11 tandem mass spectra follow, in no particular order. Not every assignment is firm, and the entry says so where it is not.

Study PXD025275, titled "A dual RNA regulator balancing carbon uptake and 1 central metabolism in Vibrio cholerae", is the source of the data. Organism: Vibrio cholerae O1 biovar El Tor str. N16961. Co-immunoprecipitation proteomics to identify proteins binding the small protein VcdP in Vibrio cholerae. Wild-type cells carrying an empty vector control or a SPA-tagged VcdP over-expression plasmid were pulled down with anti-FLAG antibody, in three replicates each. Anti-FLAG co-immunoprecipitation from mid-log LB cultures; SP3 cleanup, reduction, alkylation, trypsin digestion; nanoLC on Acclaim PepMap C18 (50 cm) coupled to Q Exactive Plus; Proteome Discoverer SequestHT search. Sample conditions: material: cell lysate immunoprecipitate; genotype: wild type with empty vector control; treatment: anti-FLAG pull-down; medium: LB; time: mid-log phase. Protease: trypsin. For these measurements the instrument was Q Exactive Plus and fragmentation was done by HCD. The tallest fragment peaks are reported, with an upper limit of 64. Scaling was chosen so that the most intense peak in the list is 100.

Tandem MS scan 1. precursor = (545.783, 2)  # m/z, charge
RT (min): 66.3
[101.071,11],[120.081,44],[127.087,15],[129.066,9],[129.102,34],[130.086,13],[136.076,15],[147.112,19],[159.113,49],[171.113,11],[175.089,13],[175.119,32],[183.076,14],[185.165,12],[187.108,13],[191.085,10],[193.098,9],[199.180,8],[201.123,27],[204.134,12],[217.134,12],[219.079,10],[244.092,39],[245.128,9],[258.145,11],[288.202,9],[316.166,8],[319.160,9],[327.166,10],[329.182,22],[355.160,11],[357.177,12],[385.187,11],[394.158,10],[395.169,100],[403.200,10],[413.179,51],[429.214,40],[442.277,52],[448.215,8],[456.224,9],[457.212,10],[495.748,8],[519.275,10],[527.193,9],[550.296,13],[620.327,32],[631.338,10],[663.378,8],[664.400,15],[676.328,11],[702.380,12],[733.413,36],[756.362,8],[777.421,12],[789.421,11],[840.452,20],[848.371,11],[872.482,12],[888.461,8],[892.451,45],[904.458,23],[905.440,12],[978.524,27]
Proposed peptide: M[Oxidation]AGLADVEIR
Confidence: 0.60
Other possibilities: SVDSM[Oxidation]IPIGR, 0.10; another sequence or form, 0.30
Labelled peaks (best match): 175.12 y1; 191.09 a2; 219.08 b2; 288.20 y2; 631.34 y5; 702.38 y6; 872.48 y8

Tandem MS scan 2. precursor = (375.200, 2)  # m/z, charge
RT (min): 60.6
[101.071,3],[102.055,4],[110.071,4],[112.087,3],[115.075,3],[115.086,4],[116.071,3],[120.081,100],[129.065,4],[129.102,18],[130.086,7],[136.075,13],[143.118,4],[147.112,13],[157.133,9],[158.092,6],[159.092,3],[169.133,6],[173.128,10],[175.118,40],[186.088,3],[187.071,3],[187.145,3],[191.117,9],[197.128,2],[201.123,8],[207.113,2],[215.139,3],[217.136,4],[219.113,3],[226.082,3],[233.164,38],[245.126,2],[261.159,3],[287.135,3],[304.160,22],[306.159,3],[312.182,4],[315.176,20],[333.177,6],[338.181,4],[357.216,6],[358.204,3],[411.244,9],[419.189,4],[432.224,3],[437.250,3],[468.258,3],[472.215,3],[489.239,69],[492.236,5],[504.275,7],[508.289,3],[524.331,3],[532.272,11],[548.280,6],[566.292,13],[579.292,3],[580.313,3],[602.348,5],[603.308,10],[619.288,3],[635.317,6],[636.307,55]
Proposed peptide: LGFDAAR
Confidence: 0.65
Other possibilities: another sequence or form, 0.35
Labelled peaks: 112.09 immonium R-NH3; 120.08 immonium F; 143.12 a2; 158.09 y1-NH3; 175.12 y1; 432.22 y4; 579.29 y5; 619.29 y6-NH3; 636.31 y6

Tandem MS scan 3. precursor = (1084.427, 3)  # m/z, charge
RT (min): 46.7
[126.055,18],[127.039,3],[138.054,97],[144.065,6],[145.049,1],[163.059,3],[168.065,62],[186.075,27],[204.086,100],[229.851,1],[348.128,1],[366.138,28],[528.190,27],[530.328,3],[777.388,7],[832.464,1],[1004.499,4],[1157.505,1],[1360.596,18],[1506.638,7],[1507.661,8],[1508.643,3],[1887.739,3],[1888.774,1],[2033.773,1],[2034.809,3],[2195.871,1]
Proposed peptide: unassigned

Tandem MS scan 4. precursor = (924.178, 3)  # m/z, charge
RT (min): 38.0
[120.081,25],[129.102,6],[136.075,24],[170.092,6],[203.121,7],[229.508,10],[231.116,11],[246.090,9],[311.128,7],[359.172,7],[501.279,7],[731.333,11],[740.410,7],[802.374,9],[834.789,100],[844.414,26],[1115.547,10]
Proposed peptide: no reliable match

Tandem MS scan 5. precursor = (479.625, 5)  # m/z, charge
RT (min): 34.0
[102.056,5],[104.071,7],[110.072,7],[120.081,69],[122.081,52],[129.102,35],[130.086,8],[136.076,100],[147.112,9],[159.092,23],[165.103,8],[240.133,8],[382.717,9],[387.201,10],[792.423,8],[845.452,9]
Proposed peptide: no reliable match

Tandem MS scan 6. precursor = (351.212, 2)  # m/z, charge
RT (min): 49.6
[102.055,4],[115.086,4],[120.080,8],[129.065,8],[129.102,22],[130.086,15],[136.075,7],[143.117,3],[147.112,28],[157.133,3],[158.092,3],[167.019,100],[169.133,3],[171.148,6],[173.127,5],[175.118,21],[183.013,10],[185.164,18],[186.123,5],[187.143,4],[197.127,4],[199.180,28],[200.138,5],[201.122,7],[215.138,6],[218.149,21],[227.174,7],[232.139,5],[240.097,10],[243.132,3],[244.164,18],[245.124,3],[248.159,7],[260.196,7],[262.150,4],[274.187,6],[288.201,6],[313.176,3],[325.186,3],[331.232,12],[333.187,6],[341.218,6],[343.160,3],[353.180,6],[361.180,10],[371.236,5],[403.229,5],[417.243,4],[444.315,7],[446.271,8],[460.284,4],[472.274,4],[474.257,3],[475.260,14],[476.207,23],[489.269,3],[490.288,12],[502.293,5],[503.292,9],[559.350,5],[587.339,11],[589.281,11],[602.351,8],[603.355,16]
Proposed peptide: AADILAK
Confidence: 0.85
Other possibilities: AAVELAK, 0.10
Molecular formula: C31H56N8O10
Explained intensity: 22%
From protein: Uncharacterized protein (F0M16_10790, A0A5Q6PIT0)
Protein's organism: Vibrio cholerae
Order taken from the database: A1-D3
Labelled peaks (best match): 115.09 a2; 129.10 y1-H2O; 130.09 y1-NH3; 147.11 y1; 200.14 y2-H2O; 201.12 y2-NH3; 218.15 y2; 240.10 b3-H2O; 331.23 y3; 353.18 b4-H2O; 444.32 y4

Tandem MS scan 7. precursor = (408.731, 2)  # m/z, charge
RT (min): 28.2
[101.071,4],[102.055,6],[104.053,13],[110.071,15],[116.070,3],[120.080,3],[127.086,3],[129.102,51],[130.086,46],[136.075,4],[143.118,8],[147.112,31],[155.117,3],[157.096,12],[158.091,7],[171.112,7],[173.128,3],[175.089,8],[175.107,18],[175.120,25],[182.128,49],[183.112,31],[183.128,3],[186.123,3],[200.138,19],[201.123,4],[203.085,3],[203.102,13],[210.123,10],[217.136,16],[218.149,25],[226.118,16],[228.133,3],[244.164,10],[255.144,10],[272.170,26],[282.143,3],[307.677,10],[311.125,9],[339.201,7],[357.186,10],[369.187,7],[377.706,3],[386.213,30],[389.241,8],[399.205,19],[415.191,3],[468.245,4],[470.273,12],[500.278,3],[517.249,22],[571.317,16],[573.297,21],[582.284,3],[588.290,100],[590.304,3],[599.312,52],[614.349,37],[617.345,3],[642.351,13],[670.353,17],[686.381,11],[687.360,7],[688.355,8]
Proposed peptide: KTSQQPK
Confidence: 0.30
Other possibilities: RAELEAK, 0.20; another sequence or form, 0.50
Labelled peaks (best match): 101.07 immonium Q; 129.10 y1-H2O; 130.09 y1-NH3; 147.11 y1; 244.16 y2; 500.28 y4; 573.30 b5; 642.35 a6; 670.35 b6; 688.36 y6

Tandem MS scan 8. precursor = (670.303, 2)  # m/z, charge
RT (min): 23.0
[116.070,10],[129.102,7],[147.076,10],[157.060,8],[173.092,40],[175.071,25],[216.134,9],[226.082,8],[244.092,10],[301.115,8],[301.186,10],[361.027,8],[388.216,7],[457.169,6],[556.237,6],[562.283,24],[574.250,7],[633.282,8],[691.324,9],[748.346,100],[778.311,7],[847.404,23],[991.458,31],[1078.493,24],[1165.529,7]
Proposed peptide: no peptide assigned

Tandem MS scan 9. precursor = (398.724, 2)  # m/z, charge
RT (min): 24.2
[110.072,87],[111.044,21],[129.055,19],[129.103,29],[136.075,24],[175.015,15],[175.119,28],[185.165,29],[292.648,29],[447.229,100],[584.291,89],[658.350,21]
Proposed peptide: IVHSGQR
Confidence: 0.75
Other possibilities: another sequence or form, 0.25
Labelled peaks: 110.07 immonium H; 175.12 y1; 185.17 a2; 292.65 y5 2+; 447.23 y4; 584.29 y5

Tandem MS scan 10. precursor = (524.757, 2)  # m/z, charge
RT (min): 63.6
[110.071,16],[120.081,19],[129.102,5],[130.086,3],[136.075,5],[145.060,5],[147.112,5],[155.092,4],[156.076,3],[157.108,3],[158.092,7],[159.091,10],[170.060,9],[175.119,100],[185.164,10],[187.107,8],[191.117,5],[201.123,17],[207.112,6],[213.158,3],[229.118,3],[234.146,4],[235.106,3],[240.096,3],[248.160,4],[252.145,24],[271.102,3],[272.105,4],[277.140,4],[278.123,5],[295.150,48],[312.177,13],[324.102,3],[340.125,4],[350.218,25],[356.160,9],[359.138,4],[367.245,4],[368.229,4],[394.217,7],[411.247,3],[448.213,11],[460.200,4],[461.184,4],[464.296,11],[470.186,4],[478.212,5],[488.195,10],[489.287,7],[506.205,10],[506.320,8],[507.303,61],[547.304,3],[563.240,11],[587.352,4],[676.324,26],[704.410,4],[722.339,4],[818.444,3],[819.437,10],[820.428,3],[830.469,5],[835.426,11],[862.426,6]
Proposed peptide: QLMISDADR
Confidence: 0.45
Other possibilities: another sequence or form, 0.55
Labelled peaks: 157.11 y1-H2O; 158.09 y1-NH3; 175.12 y1; 356.16 b3-NH3; 563.24 y5; 676.32 y6

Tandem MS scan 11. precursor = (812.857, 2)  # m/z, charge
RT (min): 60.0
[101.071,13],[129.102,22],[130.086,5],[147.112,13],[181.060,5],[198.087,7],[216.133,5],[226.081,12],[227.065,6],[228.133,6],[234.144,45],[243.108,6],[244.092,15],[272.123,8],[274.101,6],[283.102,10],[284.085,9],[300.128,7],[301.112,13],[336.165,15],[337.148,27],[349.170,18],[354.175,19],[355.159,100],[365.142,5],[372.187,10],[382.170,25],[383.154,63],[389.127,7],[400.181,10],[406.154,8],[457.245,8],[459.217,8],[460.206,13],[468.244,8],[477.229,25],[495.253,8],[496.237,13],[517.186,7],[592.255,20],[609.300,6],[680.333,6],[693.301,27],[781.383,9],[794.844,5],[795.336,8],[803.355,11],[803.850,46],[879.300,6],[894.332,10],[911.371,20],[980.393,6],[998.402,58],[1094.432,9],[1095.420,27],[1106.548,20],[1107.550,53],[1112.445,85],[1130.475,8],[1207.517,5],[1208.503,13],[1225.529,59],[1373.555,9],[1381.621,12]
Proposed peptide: no confident match